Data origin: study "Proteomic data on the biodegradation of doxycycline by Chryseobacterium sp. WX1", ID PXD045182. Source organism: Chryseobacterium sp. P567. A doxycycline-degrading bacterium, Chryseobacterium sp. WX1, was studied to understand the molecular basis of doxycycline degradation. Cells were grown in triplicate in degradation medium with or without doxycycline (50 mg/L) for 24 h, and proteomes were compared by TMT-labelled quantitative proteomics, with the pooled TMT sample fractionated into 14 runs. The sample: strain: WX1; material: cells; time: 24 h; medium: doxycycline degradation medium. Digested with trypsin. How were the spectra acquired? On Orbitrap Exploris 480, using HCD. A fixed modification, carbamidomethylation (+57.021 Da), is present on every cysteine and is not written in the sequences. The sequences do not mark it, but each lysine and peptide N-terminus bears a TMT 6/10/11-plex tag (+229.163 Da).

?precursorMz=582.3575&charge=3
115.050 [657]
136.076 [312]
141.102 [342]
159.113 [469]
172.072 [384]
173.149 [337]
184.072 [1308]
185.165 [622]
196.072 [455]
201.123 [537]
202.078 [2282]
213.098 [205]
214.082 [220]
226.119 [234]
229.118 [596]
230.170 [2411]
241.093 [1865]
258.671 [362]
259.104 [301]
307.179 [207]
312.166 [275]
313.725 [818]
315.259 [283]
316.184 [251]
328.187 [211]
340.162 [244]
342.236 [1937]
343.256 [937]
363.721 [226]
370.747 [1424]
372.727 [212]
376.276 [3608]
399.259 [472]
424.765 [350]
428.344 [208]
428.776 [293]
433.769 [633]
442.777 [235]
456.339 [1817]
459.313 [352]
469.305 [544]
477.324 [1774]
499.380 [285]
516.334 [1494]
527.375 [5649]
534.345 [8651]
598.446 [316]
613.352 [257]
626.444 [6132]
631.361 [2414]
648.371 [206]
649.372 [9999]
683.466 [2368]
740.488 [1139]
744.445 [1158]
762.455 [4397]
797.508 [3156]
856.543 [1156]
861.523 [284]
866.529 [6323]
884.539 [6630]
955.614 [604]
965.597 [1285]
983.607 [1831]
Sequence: LLAVGGGSVIDGTK
Chance of being right: 0.99
Formula: C72[13C]8H139N17[15N]2O23 | Error: +0.4 ppm | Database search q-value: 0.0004 | Neutral mass: 1744.051 Da | Peptide ends: one end was not made by the enzyme | Residues whose order the peaks leave open: none
Peak assignments:
internal GG: 115.050
internal GGG: 172.072
internal ID-CO: 201.123
internal ID: 229.118
tag ion: 230.170
y3-H2O++: 258.671
internal GGGS: 259.104
a1+: 315.259
y4-H2O++: 316.184
internal VID: 328.187
b1+: 343.256
y5-H2O++: 372.727
y1+: 376.276
a2+: 428.344
b2+: 456.339
y2-H2O+: 459.313
y2+: 477.324
a3+: 499.380
y3-H2O+: 516.334
b3+: 527.375
y3+: 534.345
a4+: 598.446
b4+: 626.444
y4-H2O+: 631.361
y4+: 649.372
b5+: 683.466
b6+: 740.488
y5-H2O+: 744.445
y5+: 762.455
b7+: 797.508
a8+: 856.543
y6+: 861.523
b8-H2O+: 866.529
b8+: 884.539
a9+: 955.614
b9-H2O+: 965.597
b9+: 983.607